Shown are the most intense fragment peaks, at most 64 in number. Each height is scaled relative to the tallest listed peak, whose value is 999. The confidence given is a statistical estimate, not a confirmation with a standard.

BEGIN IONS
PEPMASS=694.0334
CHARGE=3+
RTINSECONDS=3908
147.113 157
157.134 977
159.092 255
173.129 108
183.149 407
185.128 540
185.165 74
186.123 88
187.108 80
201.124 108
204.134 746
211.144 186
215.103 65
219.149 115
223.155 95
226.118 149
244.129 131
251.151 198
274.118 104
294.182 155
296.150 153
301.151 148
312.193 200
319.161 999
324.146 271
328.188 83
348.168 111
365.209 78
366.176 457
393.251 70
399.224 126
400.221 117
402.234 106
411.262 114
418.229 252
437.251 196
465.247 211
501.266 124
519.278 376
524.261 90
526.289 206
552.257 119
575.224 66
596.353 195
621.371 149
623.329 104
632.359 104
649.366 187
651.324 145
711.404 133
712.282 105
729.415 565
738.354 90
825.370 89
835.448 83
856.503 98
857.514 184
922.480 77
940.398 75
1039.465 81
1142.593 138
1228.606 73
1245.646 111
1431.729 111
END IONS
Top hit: ALVDLHWSWDKPITVN(deam)GK
Estimated probability: 99%
Modifications: deamidation on N16
Formula: C97H146N24O27
Calculated monoisotopic mass: 2079.0789 Da
Mass error: -0.3 ppm
Intensity explained: 84%
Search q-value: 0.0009
From protein: Elongation factor 1-gamma 1 (MMYC01_204766, A0A175W7C5)
Location: 379-396
Species: Madurella mycetomatis
Annotated peaks: y1 (147.113), a2 (157.134), immonium W (159.092), TV-CO internal (173.129), PI-CO internal (183.149), b2 (185.128), y2-H2O (186.123), y2-NH3 (187.108), TV internal (201.124), y2 (204.134), PI internal (211.144), VD internal (215.103), LH-CO internal (223.155), DK internal (244.129), LH internal (251.151), WS internal (274.118), PIT-H2O internal (294.182), HW-CO internal (296.150), y3-H2O (301.151), PIT internal (312.193), y3 (319.161), HW internal (324.146), LVD internal (328.188), y7^2 (365.209), DLH internal (366.176), b4 (399.224), y4-H2O (400.221), PITV internal (411.262), y4 (418.229), VDLH internal (465.247), y5-H2O (501.266), y5 (519.278), LHWS internal (524.261), PITVN(deam) internal (526.289), DLHW internal (552.257), WSWD internal (575.224), a6 (621.371), y11^2 (623.329), y6 (632.359), b6 (649.366), y7-H2O (711.404), y7 (729.415), b7 (835.448), y8 (857.514), b8 (922.480), y11 (1245.646), y12 (1431.729)

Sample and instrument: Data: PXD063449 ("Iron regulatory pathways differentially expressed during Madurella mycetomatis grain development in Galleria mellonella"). Material from Madurella mycetomatis was analysed. Enzyme used for proteolysis: trypsin. Mass spectrometer Q Exactive, fragmentation HCD.